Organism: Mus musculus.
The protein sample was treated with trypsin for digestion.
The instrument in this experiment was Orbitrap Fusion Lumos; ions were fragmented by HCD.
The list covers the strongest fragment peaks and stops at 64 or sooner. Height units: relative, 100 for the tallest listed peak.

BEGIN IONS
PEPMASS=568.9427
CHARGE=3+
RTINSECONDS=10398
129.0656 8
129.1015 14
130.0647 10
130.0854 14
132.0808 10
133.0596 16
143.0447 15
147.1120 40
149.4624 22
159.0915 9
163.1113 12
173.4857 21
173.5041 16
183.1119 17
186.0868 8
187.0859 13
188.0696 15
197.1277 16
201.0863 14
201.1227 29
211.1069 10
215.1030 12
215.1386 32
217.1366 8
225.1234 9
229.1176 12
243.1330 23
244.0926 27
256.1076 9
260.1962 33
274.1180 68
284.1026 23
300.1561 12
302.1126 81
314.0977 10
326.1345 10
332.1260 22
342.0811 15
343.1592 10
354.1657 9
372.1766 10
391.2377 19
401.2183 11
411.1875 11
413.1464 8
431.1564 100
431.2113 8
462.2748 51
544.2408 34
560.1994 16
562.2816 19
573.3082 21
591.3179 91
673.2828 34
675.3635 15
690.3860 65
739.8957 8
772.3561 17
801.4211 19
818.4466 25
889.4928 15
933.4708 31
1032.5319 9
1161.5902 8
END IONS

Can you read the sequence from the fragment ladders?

With m/z 568.9427 and charge 3+, the precursor has a neutral mass of 1703.806 Da.

y-ion series, C-terminus onward, starting at 19.018 (water plus a proton):
y1 147.1120: +128.0942 = K
y2 260.1962: +113.0842 = L/I
y3 391.2377: +131.0415 = M
y4 462.2748: +71.0371 = A
y5 591.3179: +129.0431 = E
y6 690.3860: +99.0681 = V
y7 818.4466: +128.0606 = Q
y8 933.4708: +115.0242 = D
y9 1032.5319: +99.0611 = V
y10 1161.5902: +129.0583 = E
Mass difference, last y ion to MH+: 543.22 = an unresolved gap

b ions, from the N-terminus, starting at a proton (1.007):
b2 302.1126: +301.1053 = a gap consistent with D + W
b3 431.1564: +129.0438 = E
b4 544.2408: +113.0844 = L/I
b5 673.2828: +129.0420 = E
b6 772.3561: +99.0733 = V

Together the steps give <gap 301.1053>ELEVDQVEAMLK, with each open stretch written as its mass. I and L are not distinguished.

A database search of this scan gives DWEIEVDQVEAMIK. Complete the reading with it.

301.1053 Da is DW, whose residues add up to 301.106.
Whole peptide: calculated 1703.808 Da, measured 1703.806.

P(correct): 99%
Assigned peaks: 129.1015: y(1)-H2O | 130.0854: y(1)-NH3 | 147.1120: y(1) | 159.0915: Imm-W | 201.0863: internal EA | 201.1227: internal EV-CO | 211.1069: internal EV-H2O | 215.1030: internal VD | 215.1386: internal EI-CO | 225.1234: internal EI-H2O | 229.1176: internal EV | 243.1330: internal EI | 244.0926: internal DQ | 260.1962: y(2) | 274.1180: a(2) | 284.1026: b(2)-H2O | 300.1561: internal VEA | 302.1126: b(2) | 332.1260: internal EAM | 343.1592: internal VDQ | 354.1657: internal EIE-H2O | 372.1766: internal EIE | 391.2377: y(3) | 413.1464: b(3)-H2O | 431.1564: b(3) | 462.2748: y(4) | 544.2408: b(4) | 573.3082: y(5)-H2O | 591.3179: y(5) | 673.2828: b(5) | 690.3860: y(6) | 772.3561: b(6) | 801.4211: y(7)-NH3 | 818.4466: y(7) | 933.4708: y(8) | 1032.5319: y(9) | 1161.5902: y(10)